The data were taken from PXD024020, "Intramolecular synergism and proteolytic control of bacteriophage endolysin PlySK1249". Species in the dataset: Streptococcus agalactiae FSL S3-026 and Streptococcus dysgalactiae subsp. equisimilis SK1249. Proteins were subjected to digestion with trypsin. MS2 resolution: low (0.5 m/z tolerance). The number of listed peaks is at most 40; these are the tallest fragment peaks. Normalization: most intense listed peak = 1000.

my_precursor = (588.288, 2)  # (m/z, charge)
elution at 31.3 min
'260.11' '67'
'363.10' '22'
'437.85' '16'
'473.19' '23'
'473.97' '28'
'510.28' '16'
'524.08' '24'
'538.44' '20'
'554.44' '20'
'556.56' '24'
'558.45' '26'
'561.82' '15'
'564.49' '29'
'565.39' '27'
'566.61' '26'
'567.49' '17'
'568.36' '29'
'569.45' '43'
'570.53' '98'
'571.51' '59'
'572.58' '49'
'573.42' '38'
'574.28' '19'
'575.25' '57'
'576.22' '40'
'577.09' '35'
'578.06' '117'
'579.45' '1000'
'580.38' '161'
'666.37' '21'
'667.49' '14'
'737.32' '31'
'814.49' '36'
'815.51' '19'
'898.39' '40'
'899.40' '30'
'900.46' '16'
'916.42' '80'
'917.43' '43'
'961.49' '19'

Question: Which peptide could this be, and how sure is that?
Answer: ETAHAAGYDLK (99%)

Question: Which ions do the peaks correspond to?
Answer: y2 = 260.11 | y6 = 666.37 | y7 = 737.32 | y9++ = 473.19 | b9 = 916.42 | y5-NH3 = 578.06 | b9-H2O = 898.39 | parent-H2O++ = 579.45 | b9 iso1 = 917.43

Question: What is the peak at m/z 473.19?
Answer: m/z: 473.19 | Ion: y9++ | Description: the last 9 residues (AHAAGYDLK), charge 2+

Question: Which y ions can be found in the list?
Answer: y2, y6, y7 and y9.

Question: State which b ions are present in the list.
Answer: b9.